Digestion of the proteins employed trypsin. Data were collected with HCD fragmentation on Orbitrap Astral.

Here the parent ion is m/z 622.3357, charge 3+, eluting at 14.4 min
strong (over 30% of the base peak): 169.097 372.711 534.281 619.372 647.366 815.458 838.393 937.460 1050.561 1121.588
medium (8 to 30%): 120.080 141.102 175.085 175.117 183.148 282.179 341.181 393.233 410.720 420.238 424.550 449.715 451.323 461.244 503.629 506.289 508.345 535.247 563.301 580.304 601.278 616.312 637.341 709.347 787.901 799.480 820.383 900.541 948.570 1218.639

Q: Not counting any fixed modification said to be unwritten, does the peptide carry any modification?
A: Yes, the peptide bears a TMTpro tag on the N-terminus.

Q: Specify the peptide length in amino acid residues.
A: 13 residues in total.

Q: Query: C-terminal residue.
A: R = arginine.

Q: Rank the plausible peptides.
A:
* (tmtpro)-DNIPALVEEYLER, 99%

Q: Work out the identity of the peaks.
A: int. PA-28 at 141.102, int. PA at 169.097, y1 at 175.117, int. IPA at 282.179, b1 at 420.238, a2 at 506.289, b2 at 534.281, y4 at 580.304, a3 at 619.372, b3 at 647.366, y5 at 709.347, b5 at 815.458, y6-18 at 820.383, y6 at 838.393, y7 at 937.460, y8 at 1050.561, y9 at 1121.588, y10 at 1218.639

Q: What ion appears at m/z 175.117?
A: That peak, m/z 175.117, is y1: the last residue (R), charge 1+.

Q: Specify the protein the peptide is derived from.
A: Activating signal cointegrator 1 complex subunit 2 (ASCC2, Q9H1I8), residues 46 to 58.